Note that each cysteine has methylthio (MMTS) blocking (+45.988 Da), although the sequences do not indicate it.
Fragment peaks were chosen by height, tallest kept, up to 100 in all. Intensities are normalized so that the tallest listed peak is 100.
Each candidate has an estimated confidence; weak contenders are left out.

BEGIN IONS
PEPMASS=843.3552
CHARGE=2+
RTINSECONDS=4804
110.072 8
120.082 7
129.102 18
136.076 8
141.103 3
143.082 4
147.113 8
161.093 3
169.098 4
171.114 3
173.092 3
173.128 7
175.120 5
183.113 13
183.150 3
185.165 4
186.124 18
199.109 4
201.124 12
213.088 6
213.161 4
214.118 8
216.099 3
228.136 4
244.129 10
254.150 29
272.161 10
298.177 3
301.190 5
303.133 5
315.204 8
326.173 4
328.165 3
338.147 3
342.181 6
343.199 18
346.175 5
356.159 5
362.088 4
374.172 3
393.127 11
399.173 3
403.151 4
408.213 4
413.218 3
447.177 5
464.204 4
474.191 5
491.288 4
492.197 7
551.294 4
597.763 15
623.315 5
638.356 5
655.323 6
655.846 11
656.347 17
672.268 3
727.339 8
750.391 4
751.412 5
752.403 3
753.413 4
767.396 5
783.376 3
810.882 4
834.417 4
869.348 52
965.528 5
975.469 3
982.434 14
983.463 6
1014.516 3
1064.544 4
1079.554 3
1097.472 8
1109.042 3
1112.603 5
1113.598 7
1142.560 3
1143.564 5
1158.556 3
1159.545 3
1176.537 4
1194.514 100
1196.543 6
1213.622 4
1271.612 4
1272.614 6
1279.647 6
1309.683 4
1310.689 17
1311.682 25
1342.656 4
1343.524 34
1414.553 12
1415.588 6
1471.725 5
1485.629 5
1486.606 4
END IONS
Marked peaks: y1-18 = 129.10, internal-AA = 143.08, y1 = 147.11, internal-TA = 173.09, a2 = 173.13, b2-18 = 183.11, b2 = 201.12, internal-PD = 213.09, internal-SQ = 216.10, internal-TAA = 244.13, b3-18 = 254.15, b3 = 272.16, internal-SQS = 303.13, a4 = 315.20, internal-PDL = 326.17, b4 = 343.20, internal-CPD = 362.09, internal-TAAC = 393.13, y4 = 408.21, internal-LPCS = 447.18, a5 = 464.20, b5-18 = 474.19, b5 = 492.20, y11^2 = 597.76, y12^2 = 672.27, y8 = 869.35, y9 = 982.43, y10 = 1097.47, y11 = 1194.51, y12 = 1343.52, y13 = 1414.55
Ranking:
1) VTAACPDLPCSQSSSK: 0.99
Mods: only the fixed ones | Chemical formula: C66H112N18O25S4 | Calculated monoisotopic mass: 1684.6929 Da | Error: +1.8 ppm | Explained intensity: 54% | Backbone bonds with an ion: 9 of 15 | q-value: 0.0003 | From protein: Receptor (chemosensory) transporter protein 3 (Rtp3, D4A1N0) | Residues: 192-207 | Precursor neutral mass: 1684.696 Da | Order taken from the database: V1-T2, P9-Q12

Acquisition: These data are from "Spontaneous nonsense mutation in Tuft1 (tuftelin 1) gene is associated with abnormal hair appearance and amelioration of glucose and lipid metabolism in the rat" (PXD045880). Biological source: Rattus norvegicus. Sample details: strain: BXH6 recombinant inbred; material: liver; genotype: wild type. Digestion of the proteins employed trypsin. Acquisition details: instrument Orbitrap Exploris 480, fragmentation HCD.